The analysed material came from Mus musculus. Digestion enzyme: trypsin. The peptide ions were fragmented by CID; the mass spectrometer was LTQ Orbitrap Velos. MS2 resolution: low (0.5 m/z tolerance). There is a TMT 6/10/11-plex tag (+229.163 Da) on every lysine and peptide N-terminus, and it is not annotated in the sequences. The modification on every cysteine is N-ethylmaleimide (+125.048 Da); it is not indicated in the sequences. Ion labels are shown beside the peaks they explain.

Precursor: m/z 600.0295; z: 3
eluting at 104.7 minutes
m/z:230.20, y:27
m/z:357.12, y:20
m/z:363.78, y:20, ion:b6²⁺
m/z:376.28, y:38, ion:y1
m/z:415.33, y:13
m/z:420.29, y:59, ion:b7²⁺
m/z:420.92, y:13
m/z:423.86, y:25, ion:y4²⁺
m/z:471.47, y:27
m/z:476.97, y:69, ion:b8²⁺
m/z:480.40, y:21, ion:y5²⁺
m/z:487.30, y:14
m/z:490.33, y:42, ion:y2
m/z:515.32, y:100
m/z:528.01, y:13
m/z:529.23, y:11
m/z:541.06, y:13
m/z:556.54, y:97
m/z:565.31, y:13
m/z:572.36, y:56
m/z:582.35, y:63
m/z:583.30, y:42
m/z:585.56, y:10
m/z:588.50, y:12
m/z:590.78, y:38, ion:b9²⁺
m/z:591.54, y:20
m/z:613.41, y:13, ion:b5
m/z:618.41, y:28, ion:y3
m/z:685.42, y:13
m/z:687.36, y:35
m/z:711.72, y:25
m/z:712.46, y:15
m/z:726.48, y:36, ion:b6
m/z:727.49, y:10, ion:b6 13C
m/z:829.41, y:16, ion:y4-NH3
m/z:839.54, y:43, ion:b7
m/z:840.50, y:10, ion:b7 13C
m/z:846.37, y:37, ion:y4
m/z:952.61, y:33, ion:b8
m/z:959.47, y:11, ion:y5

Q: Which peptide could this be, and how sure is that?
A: GLAAALLLCQNK
Estimated confidence: very high